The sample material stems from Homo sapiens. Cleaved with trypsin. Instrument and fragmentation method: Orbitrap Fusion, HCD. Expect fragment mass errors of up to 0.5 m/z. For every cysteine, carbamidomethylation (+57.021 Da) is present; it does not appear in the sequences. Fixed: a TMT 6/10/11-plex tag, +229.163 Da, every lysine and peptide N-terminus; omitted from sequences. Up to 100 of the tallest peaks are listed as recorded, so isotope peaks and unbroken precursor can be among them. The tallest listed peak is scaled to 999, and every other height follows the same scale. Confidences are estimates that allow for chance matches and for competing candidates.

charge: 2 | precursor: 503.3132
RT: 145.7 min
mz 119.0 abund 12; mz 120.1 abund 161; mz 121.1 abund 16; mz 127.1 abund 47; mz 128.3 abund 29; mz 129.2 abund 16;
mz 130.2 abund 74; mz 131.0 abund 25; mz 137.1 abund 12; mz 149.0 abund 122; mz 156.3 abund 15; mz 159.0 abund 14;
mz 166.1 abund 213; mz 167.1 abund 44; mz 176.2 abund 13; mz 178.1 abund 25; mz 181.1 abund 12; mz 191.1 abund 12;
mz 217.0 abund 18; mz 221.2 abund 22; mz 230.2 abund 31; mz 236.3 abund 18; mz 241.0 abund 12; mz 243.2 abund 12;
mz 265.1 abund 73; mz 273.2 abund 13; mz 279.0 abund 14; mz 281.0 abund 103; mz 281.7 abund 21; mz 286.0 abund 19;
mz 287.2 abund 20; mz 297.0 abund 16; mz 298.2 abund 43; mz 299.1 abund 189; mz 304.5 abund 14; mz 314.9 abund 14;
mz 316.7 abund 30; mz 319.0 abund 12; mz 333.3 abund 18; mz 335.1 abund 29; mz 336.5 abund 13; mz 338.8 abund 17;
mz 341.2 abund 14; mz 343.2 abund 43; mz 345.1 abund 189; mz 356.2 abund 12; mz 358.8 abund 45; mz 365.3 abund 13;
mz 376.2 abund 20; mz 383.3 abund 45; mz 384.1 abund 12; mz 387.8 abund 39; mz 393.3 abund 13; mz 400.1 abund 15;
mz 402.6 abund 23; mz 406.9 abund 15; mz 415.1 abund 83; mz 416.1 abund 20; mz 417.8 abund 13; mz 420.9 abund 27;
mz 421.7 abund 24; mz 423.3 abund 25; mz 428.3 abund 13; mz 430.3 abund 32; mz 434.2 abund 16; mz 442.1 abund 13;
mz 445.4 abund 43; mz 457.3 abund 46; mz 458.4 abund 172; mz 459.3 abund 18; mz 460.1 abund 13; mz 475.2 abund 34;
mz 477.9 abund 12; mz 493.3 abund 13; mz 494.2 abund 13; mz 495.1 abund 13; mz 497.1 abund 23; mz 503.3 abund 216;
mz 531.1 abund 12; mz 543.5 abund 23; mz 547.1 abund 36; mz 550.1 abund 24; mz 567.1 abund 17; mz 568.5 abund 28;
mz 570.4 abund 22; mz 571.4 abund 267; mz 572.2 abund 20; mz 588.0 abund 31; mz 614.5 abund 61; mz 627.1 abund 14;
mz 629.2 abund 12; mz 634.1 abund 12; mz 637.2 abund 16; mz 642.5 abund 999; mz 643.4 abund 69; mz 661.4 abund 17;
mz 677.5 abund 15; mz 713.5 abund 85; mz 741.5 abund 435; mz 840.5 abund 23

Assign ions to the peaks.
* 166.1 = y1 +F
* 265.1 = y2 +V
* 345.1 = b1 +D
* 458.4 = b2 +L
* 571.4 = b3 +L
* 642.5 = b4 +A
* 741.5 = b5 +V
* 840.5 = b6 +V
* 149.0 = y1-NH3
* 430.3 = a2
* 543.5 = a3
* 713.5 = a5
* 120.1 = imm(F)
* 459.3 = b2 isotope
* 572.2 = b3 isotope

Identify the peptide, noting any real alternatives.
DLLAVVF
Assignment confidence: 0.98

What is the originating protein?
X-ray repair cross-complementing protein 6 (XRCC6, P12956), residues 81 to 87.

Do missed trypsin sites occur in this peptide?
None were missed.